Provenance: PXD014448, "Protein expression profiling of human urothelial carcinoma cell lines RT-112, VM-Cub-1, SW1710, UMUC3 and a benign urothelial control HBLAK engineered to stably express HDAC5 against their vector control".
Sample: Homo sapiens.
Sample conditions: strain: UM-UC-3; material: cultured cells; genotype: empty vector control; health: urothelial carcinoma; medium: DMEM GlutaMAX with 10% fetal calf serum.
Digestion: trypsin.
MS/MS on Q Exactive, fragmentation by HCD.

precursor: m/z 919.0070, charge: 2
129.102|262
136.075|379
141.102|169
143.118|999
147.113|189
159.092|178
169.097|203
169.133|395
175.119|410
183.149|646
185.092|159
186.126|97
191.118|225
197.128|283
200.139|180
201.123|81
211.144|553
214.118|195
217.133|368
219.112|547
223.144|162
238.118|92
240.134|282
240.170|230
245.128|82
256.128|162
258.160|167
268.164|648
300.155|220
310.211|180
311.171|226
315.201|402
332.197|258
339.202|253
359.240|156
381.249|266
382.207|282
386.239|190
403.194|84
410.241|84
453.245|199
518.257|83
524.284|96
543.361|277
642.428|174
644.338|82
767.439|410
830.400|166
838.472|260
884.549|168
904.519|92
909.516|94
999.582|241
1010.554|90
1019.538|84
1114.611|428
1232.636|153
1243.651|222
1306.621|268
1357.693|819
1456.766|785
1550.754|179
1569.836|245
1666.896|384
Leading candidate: (+57.02)-LPIVNEDDELVAIIAR
Probability: 85%
Formula: C81H137N21O27
Error: +0.1 ppm
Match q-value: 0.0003
Protein: Inosine-5'-monophosphate dehydrogenase 2 (IMPDH2, P12268)
Measured neutral mass: 1835.999 Da
Residues whose order the peaks leave open: E9-L10, A12-I13, I14-A15
Labelled peaks: a1 = 143.118 | y1 = 175.119 | a2 = 240.170 | b2 = 268.164 | internal PIV = 310.211 | y3 = 359.240 | b3 = 381.249 | y5 = 543.361 | y6 = 642.428 | y8 = 884.549 | y9 = 999.582 | y10 = 1114.611 | y11 = 1243.651 | y12 = 1357.693 | y13 = 1456.766 | y14 = 1569.836 | y15 = 1666.896